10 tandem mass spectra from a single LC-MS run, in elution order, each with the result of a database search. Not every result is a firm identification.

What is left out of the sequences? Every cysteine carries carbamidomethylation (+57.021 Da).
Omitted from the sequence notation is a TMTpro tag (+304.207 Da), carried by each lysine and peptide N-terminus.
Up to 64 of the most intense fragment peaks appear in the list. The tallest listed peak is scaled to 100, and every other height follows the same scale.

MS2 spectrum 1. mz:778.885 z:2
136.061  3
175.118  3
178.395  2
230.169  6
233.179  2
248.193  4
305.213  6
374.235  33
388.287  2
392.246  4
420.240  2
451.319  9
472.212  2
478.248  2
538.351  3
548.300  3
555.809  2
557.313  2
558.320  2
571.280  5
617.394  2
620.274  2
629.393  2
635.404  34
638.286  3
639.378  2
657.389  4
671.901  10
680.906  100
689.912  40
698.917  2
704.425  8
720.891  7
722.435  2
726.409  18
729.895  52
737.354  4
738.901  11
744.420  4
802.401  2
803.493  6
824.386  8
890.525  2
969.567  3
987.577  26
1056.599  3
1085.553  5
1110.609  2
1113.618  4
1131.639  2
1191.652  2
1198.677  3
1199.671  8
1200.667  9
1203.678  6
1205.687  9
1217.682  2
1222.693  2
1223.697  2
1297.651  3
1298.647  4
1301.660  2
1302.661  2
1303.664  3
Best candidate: S(+79.97)PSVS(+79.97)PSK
Reliability: 99%
Alternatives: nothing close
Backbone bonds with an ion: 5 of 7 | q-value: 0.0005 | Protein: Syndetin (VPS50, Q96JG6) | Location: 494-501 | Precursor neutral mass: 1555.755 Da
Annotated peaks: 451.32 y1; 538.35 y2; 635.40 y3; 802.40 y4; 1085.55 y7; 472.21 b1; 617.39 y3-H2O; 704.43 y4-H3PO4; 803.49 y5-H3PO4; 890.53 y6-H3PO4; 987.58 y7-H3PO4; 558.32 b3-H3PO4; 638.29 b3-H2O; 657.39 b4-H3PO4; 737.35 b4-H2O; 824.39 b5-H3PO4; 729.90 prec-H3PO4^2; 305.21 cleaved tag

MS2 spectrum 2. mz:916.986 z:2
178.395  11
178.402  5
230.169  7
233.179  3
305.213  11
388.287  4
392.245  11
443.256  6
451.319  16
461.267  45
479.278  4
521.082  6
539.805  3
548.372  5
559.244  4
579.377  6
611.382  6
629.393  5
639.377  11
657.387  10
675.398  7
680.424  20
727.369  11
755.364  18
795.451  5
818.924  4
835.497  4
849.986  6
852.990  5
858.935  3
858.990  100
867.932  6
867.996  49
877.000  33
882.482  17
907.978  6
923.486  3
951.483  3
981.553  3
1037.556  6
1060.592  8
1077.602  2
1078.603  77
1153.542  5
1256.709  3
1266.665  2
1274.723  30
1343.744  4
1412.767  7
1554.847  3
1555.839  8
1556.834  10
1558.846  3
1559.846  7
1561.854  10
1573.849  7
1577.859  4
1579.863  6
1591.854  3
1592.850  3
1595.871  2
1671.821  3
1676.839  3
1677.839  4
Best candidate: SS(+79.97)PVPVSDTQK
Reliability: 99%
Alternatives: nothing close
Backbone bonds with an ion: 9 of 10 | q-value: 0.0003 | Protein: Nucleolar protein 8 (NOL8, Q76FK4) | Location: 267-277 | Precursor neutral mass: 1831.957 Da
Annotated peaks: 451.32 y1; 579.38 y2; 680.42 y3; 795.45 y4; 882.48 y5; 981.55 y6; 1078.60 y7; 539.81 y7^2; 1274.72 y9; 392.25 b1; 559.24 b2; 755.36 b4; 951.48 b6; 1153.54 b8; 1060.59 y7-H2O; 1256.71 y9-H2O; 1343.74 y10-H3PO4; 461.27 b2-H3PO4; 657.39 b4-H3PO4; 727.37 a4; 923.49 a6; 868.00 prec-H3PO4^2; 907.98 prec-H2O^2; 305.21 cleaved tag

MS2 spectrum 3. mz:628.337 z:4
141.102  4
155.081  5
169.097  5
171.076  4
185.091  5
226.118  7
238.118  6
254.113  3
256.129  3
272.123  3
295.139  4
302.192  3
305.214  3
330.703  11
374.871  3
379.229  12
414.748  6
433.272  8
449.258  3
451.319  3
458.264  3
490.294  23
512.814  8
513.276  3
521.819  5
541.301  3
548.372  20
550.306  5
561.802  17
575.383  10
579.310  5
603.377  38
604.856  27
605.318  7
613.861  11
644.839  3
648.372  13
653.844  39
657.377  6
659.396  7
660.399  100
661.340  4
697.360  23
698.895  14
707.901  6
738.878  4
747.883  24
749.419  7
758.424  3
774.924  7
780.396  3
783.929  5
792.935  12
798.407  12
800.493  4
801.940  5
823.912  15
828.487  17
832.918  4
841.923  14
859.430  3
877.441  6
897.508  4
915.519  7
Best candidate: QGLGPASTTSPSPGPRS(+79.97)PK
Reliability: 95%
Alternatives: nothing close
Backbone bonds with an ion: 15 of 18 | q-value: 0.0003 | Protein: Rho GTPase-activating protein 4 (ARHGAP4, P98171) | Location: 890-908 | Precursor neutral mass: 2509.319 Da
Annotated peaks: 451.32 y1; 548.37 y2; 513.28 y6^2; 561.80 y7^2; 374.87 y7^3; 605.32 y8^2; 653.84 y9^2; 697.36 y10^2; 747.88 y11^2; 798.41 y12^2; 841.92 y13^2; 877.44 y14^2; 433.27 b1; 490.29 b2; 603.38 b3; 660.40 b4; 828.49 b6; 915.52 b7; 512.81 y7-H3PO4^2; 604.86 y9-H3PO4^2; 644.84 y9-H2O^2; 648.37 y10-H3PO4^2; 698.90 y11-H3PO4^2; 738.88 y11-H2O^2; 749.42 y12-H3PO4^2; 792.94 y13-H3PO4^2; 832.92 y13-H2O^2; 897.51 b7-H2O; 575.38 a3; 800.49 a6; 141.10 internal PA-CO; 155.08 internal GP; 169.10 internal PA; 185.09 internal SP; 226.12 internal GPA; 238.12 internal PAS-H2O; 254.11 internal SPS-H2O; 256.13 internal PAS; 272.12 internal SPS; 305.21 cleaved tag

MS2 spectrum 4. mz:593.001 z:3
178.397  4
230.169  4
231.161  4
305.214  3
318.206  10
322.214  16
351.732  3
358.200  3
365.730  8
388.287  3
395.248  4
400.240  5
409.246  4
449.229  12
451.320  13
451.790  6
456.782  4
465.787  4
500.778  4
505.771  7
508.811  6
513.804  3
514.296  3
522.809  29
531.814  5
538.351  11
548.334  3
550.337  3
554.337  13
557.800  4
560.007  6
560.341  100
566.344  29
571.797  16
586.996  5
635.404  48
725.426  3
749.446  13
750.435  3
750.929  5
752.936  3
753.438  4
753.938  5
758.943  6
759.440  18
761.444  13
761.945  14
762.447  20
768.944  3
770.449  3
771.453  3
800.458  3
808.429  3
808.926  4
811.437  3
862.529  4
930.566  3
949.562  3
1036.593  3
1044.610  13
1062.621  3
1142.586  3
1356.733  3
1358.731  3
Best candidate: RLS(+79.97)SSLNPSK
Reliability: 98%
Alternatives: nothing close
Backbone bonds with an ion: 8 of 9 | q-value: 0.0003 | Protein: Serine/threonine-protein kinase ATR (ATR, Q13535) | Location: 433-442 | Precursor neutral mass: 1775.981 Da
Annotated peaks: 451.32 y1; 538.35 y2; 635.40 y3; 318.21 y3^2; 749.45 y4; 862.53 y5; 949.56 y6; 1036.59 y7; 231.16 b1^2; 1142.59 b7; 571.80 b7^2; 322.21 b3-H3PO4^2; 365.73 b4-H3PO4^2; 409.25 b5-H3PO4^2; 449.23 b5-H2O^2; 930.57 b6-H3PO4; 465.79 b6-H3PO4^2; 505.77 b6-H2O^2; 1044.61 b7-H3PO4; 522.81 b7-H3PO4^2; 560.34 prec-H3PO4^3; 587.00 prec-H2O^3; 305.21 cleaved tag

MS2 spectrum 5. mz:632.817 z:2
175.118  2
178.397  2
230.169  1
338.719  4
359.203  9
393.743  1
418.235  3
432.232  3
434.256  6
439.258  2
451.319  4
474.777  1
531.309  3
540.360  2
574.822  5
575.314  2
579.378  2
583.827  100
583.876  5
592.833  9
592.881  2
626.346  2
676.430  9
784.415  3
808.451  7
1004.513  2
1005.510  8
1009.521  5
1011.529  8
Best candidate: SFSIS(+79.97)PSR
Reliability: 90%
Alternatives: nothing close
Backbone bonds with an ion: 3 of 7 | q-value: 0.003 | Protein: Protein SON (SON, P18583) | Location: 1948-1955 | Precursor neutral mass: 1263.619 Da
Annotated peaks: 175.12 y1; 359.20 y3; 626.35 b3; 808.45 b5-H3PO4; 583.83 prec-H3PO4^2

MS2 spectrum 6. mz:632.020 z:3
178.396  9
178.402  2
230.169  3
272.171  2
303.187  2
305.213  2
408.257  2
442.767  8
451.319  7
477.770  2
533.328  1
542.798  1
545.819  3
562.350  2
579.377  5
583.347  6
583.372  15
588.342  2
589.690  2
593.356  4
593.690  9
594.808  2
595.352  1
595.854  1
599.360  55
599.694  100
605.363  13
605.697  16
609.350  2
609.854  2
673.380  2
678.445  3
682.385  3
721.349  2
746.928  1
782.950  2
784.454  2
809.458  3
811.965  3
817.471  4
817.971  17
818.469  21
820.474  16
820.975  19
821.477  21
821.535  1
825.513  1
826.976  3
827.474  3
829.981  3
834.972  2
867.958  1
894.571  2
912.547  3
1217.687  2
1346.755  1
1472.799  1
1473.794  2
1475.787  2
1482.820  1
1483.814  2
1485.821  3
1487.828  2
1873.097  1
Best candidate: GSRPLS(+79.97)SFVQK
Reliability: 99%
Alternatives: nothing close
Backbone bonds with an ion: 7 of 10 | Protein: Nuclear envelope pore membrane protein POM 121C (POM121C, A8CG34) | Location: 75-85 | Precursor neutral mass: 1893.038 Da
Annotated peaks: 451.32 y1; 579.38 y2; 678.45 y3; 825.51 y4; 912.55 y5; 605.36 b3; 303.19 b3^2; 408.26 b5^2; 562.35 y2-NH3; 588.34 b3-NH3; 442.77 b6-H3PO4^2; 1217.69 b9-H3PO4; 609.35 b9-H3PO4^2; 673.38 b10-H3PO4^2; 599.36 prec-H3PO4^3; 305.21 cleaved tag; 599.69 prec-H3PO4^3 13C; 609.85 b9-H3PO4^2 13C

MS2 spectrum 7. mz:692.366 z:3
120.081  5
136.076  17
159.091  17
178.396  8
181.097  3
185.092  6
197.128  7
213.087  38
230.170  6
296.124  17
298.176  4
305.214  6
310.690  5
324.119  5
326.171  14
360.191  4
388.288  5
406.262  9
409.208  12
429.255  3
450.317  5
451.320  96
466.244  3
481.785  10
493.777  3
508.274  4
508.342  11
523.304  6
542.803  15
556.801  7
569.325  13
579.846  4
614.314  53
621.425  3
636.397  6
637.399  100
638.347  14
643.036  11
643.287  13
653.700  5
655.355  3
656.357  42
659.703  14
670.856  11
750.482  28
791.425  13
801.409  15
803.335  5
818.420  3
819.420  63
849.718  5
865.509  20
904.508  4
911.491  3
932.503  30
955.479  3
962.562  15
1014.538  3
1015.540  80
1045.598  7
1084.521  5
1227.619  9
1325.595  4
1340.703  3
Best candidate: TYSYLT(+79.97)PDLWK
Reliability: 99%
Alternatives: nothing close
Backbone bonds with an ion: 10 of 10 | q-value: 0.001 | Protein: Small ribosomal subunit protein uS5 (RPS2, P15880) | Location: 247-257 | Precursor neutral mass: 2074.076 Da
Annotated peaks: 451.32 y1; 637.40 y2; 750.48 y3; 865.51 y4; 962.56 y5; 481.79 y5^2; 406.26 b1; 569.33 b2; 656.36 b3; 819.42 b4; 932.50 b5; 1325.60 b8; 310.69 y2-NH3^2; 1045.60 y6-H3PO4; 523.30 y6-H3PO4^2; 579.85 y7-H3PO4^2; 638.35 b3-H2O; 801.41 b4-H2O; 1015.54 b6-H3PO4; 1227.62 b8-H3PO4; 1340.70 b9-H3PO4; 791.43 a4; 904.51 a5; 659.70 prec-H3PO4^3; 185.09 internal PD-CO; 213.09 internal PD; 326.17 internal PDL; 136.08 imm. Y; 159.09 imm. W; 305.21 cleaved tag

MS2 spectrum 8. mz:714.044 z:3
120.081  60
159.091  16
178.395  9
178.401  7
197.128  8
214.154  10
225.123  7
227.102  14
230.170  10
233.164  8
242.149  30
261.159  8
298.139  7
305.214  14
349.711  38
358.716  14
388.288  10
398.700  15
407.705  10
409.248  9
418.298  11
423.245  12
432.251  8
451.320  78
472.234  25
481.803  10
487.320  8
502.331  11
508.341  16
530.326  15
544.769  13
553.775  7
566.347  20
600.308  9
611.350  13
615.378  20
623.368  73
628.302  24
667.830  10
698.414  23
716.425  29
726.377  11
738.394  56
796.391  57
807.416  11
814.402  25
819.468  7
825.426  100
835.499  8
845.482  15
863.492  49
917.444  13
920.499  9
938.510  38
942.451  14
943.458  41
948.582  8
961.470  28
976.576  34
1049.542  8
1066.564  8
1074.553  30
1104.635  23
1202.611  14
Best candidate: LS(+79.97)QTFLQLSDGDK
Reliability: 99%
Alternatives: nothing close
Backbone bonds with an ion: 10 of 12 | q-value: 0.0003 | Protein: Dedicator of cytokinesis protein 2 (DOCK2, Q92608) | Location: 1783-1795 | Precursor neutral mass: 2139.110 Da
Annotated peaks: 451.32 y1; 566.35 y2; 623.37 y3; 738.39 y4; 825.43 y5; 938.51 y6; 1066.56 y7; 418.30 b1; 814.40 b4; 961.47 b5; 1074.55 b6; 1202.61 b7; 807.42 y5-H2O; 920.50 y6-H2O; 1049.54 y7-NH3; 487.32 b2-H3PO4; 615.38 b3-H3PO4; 716.43 b4-H3PO4; 796.39 b4-H2O; 863.49 b5-H3PO4; 943.46 b5-H2O; 976.58 b6-H3PO4; 1104.64 b7-H3PO4; 214.15 internal LQ-CO; 233.16 internal FL-CO; 242.15 internal LQ; 261.16 internal FL; 120.08 imm. F; 305.21 cleaved tag

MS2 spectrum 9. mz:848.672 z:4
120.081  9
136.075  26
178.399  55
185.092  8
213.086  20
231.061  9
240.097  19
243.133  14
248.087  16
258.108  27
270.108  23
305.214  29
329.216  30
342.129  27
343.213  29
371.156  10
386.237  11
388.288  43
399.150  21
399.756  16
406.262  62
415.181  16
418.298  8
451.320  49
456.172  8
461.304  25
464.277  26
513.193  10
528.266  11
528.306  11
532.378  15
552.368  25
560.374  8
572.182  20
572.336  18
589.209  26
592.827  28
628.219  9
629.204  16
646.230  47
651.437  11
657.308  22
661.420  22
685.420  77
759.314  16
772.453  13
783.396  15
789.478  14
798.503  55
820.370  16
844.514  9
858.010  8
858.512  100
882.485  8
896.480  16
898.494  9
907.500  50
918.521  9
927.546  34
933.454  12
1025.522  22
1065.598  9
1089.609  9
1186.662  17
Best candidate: TPS(+79.97)LLEQEVKPSTELEYLGPDEND
Reliability: 98%
Alternatives: nothing close
Backbone bonds with an ion: 9 of 23 | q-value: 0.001 | Protein: Solute carrier family 2, facilitated glucose transporter member 4 (SLC2A4, P14672) | Location: 486-509 | Precursor neutral mass: 3390.659 Da
Annotated peaks: 248.09 y2; 589.21 y5; 646.23 y6; 759.31 y7; 406.26 b1; 783.40 b4; 896.48 b5; 1025.52 b6; 907.50 b10^2; 231.06 y2-NH3; 572.18 y5-NH3; 628.22 y6-H2O; 629.20 y6-NH3; 572.34 b3-H3PO4; 685.42 b4-H3PO4; 798.50 b5-H3PO4; 927.55 b6-H3PO4; 858.51 b10-H3PO4^2; 898.49 b10-H2O^2; 1065.60 b14-H3PO4^2; 1186.66 b16-H3PO4^2; 185.09 internal PS; 213.09 internal PD; 240.10 internal EQ-H2O; 243.13 internal LE; 258.11 internal EQ; 270.11 internal GPD; 342.13 internal PDE; 399.15 internal GPDE; 415.18 internal PSTE; 456.17 internal PDEN; 528.27 internal PSTEL; 532.38 internal VK; 657.31 internal PSTELE; 661.42 internal EVK; 789.48 internal QEVK; 136.08 imm. Y; 305.21 cleaved tag

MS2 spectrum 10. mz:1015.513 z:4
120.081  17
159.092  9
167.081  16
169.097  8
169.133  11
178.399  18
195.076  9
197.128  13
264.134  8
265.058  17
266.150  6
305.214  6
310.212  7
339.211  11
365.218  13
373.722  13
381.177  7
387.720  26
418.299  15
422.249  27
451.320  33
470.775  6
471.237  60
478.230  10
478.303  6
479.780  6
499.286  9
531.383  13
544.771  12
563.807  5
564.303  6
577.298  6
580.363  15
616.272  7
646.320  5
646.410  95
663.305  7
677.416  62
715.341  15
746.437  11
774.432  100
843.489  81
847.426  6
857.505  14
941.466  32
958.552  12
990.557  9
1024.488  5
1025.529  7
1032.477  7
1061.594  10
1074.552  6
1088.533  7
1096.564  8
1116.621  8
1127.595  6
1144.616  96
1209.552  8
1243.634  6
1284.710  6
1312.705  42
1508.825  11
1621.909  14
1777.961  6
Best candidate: ILDPNTGEPAPVLSS(+79.97)PPPADVSTFLAFPS(+79.97)PEK
Reliability: 60%
Alternatives: ILDPNTGEPAPVLSSPPPADVS(+79.97)TFLAFPS(+79.97)PEK [15%]; ILDPNTGEPAPVLS(+79.97)SPPPADVSTFLAFPS(+79.97)PEK [10%]; ILDPNTGEPAPVLSSPPPADVST(+79.97)FLAFPS(+79.97)PEK [10%]
These differ only in where the modification sits.
Protein: Ran GTPase-activating protein 1 (RANGAP1, P46060) | Location: 414-445 | Precursor neutral mass: 4058.023 Da
Annotated peaks, assuming the first: 451.32 y1; 580.36 y2; 677.42 y3; 339.21 y3^2; 941.47 y5; 471.24 y5^2; 1088.53 y6; 544.77 y6^2; 418.30 b1; 531.38 b2; 646.41 b3; 857.51 b5; 958.55 b6; 1144.62 b8; 1312.71 b10; 1508.83 b12; 1621.91 b13; 746.44 y4-H3PO4; 373.72 y4-H3PO4^2; 843.49 y5-H3PO4; 422.25 y5-H3PO4^2; 990.56 y6-H3PO4; 1061.59 y7-H3PO4; 1127.60 b8-NH3; 1777.96 b15-H3PO4; 1116.62 a8; 1284.71 a10; 169.10 internal PA; 169.13 internal PV-CO; 197.13 internal PV; 265.06 internal S(+79.97)P; 266.15 internal PAP; 310.21 internal PVL; 365.22 internal PAPV; 381.18 internal PPAD; 478.23 internal PPPAD; 478.30 internal PAPVL; 577.30 internal PPPADV; 120.08 imm. F; 305.21 cleaved tag

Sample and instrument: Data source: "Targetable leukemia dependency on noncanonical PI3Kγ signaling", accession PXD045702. The analysed material came from Homo sapiens. Conditions of this sample: extract: phosphopeptide enrichment (Fe-NTA). Digestion enzyme: trypsin. Acquired on Orbitrap Fusion Lumos with HCD.